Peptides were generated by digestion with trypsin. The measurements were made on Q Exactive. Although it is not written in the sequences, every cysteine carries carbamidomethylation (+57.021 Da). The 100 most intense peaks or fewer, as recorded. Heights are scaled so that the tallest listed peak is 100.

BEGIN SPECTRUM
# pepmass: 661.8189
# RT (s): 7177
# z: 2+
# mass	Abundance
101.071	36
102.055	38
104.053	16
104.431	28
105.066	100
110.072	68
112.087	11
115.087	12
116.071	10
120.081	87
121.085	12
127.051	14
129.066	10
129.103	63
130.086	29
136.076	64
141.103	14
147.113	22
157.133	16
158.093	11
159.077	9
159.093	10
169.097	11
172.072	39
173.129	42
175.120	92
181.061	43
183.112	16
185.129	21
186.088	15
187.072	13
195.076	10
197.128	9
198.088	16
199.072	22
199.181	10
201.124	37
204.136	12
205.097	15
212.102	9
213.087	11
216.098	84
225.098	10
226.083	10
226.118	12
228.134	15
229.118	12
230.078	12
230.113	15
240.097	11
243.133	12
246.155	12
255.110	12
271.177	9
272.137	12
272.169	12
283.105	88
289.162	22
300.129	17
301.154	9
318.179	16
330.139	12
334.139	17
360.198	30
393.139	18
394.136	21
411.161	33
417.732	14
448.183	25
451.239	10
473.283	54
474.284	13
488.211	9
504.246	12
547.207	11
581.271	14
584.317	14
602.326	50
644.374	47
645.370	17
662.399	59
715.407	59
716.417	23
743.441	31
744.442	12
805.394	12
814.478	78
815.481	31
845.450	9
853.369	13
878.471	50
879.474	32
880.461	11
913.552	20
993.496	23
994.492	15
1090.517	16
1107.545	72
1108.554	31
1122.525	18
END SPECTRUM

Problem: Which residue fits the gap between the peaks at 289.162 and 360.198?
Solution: Gap of 71.036 observed, consistent with residue mass 71.037 for alanine (A).

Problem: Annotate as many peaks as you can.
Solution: y1 = 175.120, b2 = 216.098, y9 = 1107.545, imm Y = 136.076, y6 = 715.407, y4 = 473.283, y5 = 602.326, y7 = 878.471, imm E = 102.055, imm Q = 101.071, y7 isotope = 879.474, y9 isotope = 1108.554, y3 = 360.198, y6 isotope = 716.417, y8 = 993.496, y2 = 289.162, b2-NH3 = 199.072, int NDY = 393.139, b2-H2O = 198.088, y9-NH3 = 1090.517, y8 isotope = 994.492, y5-H2O = 584.317, y4 isotope = 474.284, b3 = 330.139, y2-NH3 = 272.137, imm R-NH3 = 112.087, y1-NH3 = 158.093

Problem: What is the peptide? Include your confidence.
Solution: SQNDYLELANR (confident)

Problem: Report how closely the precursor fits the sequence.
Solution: Referenced to the computed m/z of 661.8204, the error is -2.3 ppm.

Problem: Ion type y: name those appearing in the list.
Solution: y1, y2, y3, y4, y5, y6, y7, y8 and y9.

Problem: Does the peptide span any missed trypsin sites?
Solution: Zero.